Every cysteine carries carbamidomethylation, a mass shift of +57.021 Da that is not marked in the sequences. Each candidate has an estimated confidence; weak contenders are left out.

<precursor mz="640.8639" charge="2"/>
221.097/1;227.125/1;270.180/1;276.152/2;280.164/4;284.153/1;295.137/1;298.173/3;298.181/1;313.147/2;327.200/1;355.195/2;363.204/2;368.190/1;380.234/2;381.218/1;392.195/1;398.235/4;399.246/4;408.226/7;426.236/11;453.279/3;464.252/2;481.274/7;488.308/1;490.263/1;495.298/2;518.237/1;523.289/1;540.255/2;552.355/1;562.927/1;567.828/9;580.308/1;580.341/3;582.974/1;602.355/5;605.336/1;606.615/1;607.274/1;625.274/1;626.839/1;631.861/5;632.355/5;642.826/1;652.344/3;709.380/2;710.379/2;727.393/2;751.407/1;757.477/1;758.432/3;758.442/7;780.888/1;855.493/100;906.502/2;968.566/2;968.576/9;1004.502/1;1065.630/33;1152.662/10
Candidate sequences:
1. AGSPLPGVNIVEK, probability 99%
Modifications: none; Elemental formula: C57H97N15O18; Theoretical neutral mass: 1279.7136 Da; Mass error: -0.3 ppm; Intensity explained: 78%; Backbone bonds with an ion: 11 of 12; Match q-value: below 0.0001; Species: Flavobacterium johnsoniae; Observed mass: 1279.713 Da; Residues the ladder does not order: E12-K13
Peaks accounted for:
221.097/1 = ?;227.125/1 = ?;270.180/1 = ?;276.152/2 = y2;280.164/4 = ?;284.153/1 = ?;295.137/1 = b4-H2O;298.173/3 = ?;298.181/1 = ?;313.147/2 = b4;327.200/1 = internal VNI;355.195/2 = internal GSPL;363.204/2 = ?;368.190/1 = internal PGVN;380.234/2 = ?;381.218/1 = ?;392.195/1 = ?;398.235/4 = ?;399.246/4 = ?;408.226/7 = b5-H2O;426.236/11 = b5;453.279/3 = ?;464.252/2 = ?;481.274/7 = internal PGVNI;488.308/1 = y4;490.263/1 = ?;495.298/2 = ?;518.237/1 = ?;523.289/1 = b6;540.255/2 = ?;552.355/1 = ?;562.927/1 = ?;567.828/9 = y11-H2O²⁺;580.308/1 = b7;580.341/3 = internal PGVNIV;582.974/1 = ?;602.355/5 = y5;605.336/1 = y12²⁺;606.615/1 = ?;607.274/1 = ?;625.274/1 = ?;626.839/1 = ?;631.861/5 = precursor-H2O²⁺;632.355/5 = precursor-NH3²⁺;642.826/1 = ?;652.344/3 = ?;709.380/2 = ?;710.379/2 = ?;727.393/2 = ?;751.407/1 = ?;757.477/1 = ?;758.432/3 = ?;758.442/7 = y7;780.888/1 = ?;855.493/100 = y8;906.502/2 = b10;968.566/2 = ?;968.576/9 = y9;1004.502/1 = ?;1065.630/33 = y10;1152.662/10 = y11

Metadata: Biological source: Flavobacterium johnsoniae. Recorded for this sample: medium: CYE medium. Enzyme: trypsin. Instrument of acquisition: timsTOF Pro.